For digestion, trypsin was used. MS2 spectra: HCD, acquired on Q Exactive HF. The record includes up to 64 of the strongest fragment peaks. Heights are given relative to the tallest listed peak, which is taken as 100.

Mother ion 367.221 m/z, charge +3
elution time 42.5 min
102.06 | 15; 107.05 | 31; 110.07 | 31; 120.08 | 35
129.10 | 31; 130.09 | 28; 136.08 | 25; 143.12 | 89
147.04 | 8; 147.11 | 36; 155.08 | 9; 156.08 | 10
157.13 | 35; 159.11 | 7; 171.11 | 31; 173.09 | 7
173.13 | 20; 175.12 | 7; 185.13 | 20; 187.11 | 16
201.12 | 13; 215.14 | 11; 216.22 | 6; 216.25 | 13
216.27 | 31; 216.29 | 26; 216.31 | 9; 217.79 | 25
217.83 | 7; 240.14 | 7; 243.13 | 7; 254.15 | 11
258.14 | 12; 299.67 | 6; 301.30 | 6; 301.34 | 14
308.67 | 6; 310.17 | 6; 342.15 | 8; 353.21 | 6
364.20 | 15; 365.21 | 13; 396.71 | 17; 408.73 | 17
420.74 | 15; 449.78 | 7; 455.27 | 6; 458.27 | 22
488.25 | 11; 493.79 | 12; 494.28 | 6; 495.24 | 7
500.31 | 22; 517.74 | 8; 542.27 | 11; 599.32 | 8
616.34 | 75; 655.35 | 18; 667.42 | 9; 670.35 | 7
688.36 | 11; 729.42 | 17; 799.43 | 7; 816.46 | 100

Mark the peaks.
147.11: y1 +K; 616.34: y5; 308.67: y5^2; 729.42: y6 +L; 365.21: y6^2; 816.46: y7 +S; 408.73: y7^2; 458.27: y8^2 +V; 493.79: y9^2 +A; 185.13: b2 +IA; 129.10: y1-H2O; 130.09: y1-NH3; 258.14: y2-H2O; 173.09: y3-H2O^2; 599.32: y5-NH3; 299.67: y5-H2O^2; 799.43: y7-NH3; 353.21: b4-H2O; 157.13: a2; 102.06: immonium E

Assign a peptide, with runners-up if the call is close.
IAVSLPRSEK, 0.99

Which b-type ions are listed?
b2.

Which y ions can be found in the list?
y1, y5, y6, y7, y8 and y9.

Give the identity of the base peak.
Assignment for m/z 816.46: y7, i.e. the last 7 residues (SLPRSEK), charge 1+.